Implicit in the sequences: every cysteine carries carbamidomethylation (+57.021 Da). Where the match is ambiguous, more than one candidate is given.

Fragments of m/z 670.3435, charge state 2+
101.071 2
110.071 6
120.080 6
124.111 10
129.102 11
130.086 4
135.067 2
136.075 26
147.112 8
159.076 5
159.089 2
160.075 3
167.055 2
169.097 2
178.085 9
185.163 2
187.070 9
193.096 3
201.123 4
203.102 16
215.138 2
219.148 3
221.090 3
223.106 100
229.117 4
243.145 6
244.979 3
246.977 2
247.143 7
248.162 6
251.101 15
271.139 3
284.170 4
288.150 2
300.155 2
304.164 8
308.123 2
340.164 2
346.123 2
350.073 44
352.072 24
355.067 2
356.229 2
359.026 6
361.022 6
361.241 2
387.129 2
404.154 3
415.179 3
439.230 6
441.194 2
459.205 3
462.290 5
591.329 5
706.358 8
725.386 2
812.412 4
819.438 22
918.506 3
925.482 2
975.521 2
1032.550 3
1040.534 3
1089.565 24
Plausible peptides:
1) SYGGGVLDETLTK | confident, 99%
Molecular formula: C58H94N14O22
Monoisotopic mass: 1338.6667 Da
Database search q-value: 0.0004
Stretches of unproven order: S1-Y2
What each peak is:
101.071 2 n/a
110.071 6 n/a
120.080 6 n/a
124.111 10 n/a
129.102 11 y1-H2O
130.086 4 y1-NH3
135.067 2 n/a
136.075 26 immonium Y
147.112 8 y1
159.076 5 n/a
159.089 2 n/a
160.075 3 n/a
167.055 2 n/a
169.097 2 n/a
178.085 9 n/a
185.163 2 n/a
187.070 9 n/a
193.096 3 internal-YG-CO
201.123 4 internal-LD-CO
203.102 16 n/a
215.138 2 internal-TL
219.148 3 n/a
221.090 3 internal-YG
223.106 100 a2
229.117 4 internal-LD
243.145 6 n/a
244.979 3 n/a
246.977 2 n/a
247.143 7 n/a
248.162 6 y2
251.101 15 b2
271.139 3 internal-GGGV
284.170 4 n/a
288.150 2 n/a
300.155 2 n/a
304.164 8 n/a
308.123 2 b3
340.164 2 n/a
346.123 2 internal-DET
350.073 44 n/a
352.072 24 n/a
355.067 2 n/a
356.229 2 n/a
359.026 6 n/a
361.022 6 n/a
361.241 2 y3
387.129 2 n/a
404.154 3 b5-H2O
415.179 3 n/a
439.230 6 n/a
441.194 2 n/a
459.205 3 internal-LDET
462.290 5 y4
591.329 5 y5
706.358 8 y6
725.386 2 n/a
812.412 4 n/a
819.438 22 y7
918.506 3 y8
925.482 2 n/a
975.521 2 y9
1032.550 3 y10
1040.534 3 n/a
1089.565 24 y11

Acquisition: Protease: trypsin. The experiment used Q Exactive as its mass spectrometer. Fragment m/z values are singly charged equivalents where a charge could be assigned, and as recorded otherwise.